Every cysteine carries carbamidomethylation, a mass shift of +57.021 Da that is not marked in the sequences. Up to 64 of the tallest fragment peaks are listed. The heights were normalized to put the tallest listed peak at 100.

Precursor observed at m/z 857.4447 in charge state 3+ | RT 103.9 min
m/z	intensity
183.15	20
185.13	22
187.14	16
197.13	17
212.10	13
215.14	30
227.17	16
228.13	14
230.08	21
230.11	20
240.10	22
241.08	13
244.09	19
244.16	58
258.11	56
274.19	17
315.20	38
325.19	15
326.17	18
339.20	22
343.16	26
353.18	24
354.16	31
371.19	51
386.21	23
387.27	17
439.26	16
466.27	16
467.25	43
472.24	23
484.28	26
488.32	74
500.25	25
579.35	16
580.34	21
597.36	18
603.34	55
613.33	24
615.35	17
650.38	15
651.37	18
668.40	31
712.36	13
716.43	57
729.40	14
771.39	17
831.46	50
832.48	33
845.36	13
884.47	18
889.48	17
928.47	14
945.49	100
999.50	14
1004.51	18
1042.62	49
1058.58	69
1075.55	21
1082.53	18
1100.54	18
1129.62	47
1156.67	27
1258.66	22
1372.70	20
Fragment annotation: [(185.13, "int LA"), (187.14, "int TL-CO"), (197.13, "int TL-H2O"), (215.14, "int TL"), (227.17, "int IL"), (228.13, "int LN"), (230.08, "int ND"), (230.11, "a2"), (240.10, "b2-H2O"), (241.08, "b2-NH3"), (244.09, "int NE"), (258.11, "b2"), (274.19, "y2"), (343.16, "int LND"), (353.18, "b3-H2O"), (354.16, "b3-NH3"), (371.19, "b3"), (387.27, "y3"), (466.27, "b4-H2O"), (467.25, "b4-NH3"), (484.28, "b4"), (488.32, "y4"), (579.35, "b5-H2O"), (580.34, "b5-NH3"), (597.36, "b5"), (603.34, "y5"), (650.38, "b6-H2O"), (651.37, "b6-NH3"), (668.40, "b6"), (716.43, "y6"), (831.46, "y7"), (928.47, "y8-NH3"), (945.49, "y8"), (1058.58, "y9"), (1129.62, "y10"), (1258.66, "y11"), (1372.70, "y12")]
Likeliest peptide: QEILLALNDSTNEALNDIDTLVR 0.99
Calculated mass: 2569.3235 Da
Precursor mass error: -4.4 ppm
Protein: Novel STAND NTPase 5 domain-containing protein (NITMOv2_0746, A0A0K2G995)
Organism: Nitrospira moscoviensis
Observed mass: 2569.312 Da

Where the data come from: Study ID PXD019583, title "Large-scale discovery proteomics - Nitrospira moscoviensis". This sample is of Nitrospira moscoviensis origin. Sample details: run type: fraction series; strain: M-1; genome: NZ_CP011801.1; material: cells; medium: NOB mineral salts medium with nitrite; setting: membrane bioreactor, steady state; extract: soluble protein fraction, high pH reversed-phase fractionated; fraction: high pH fraction 8. The proteins had been digested by trypsin. Instrument used: Q Exactive.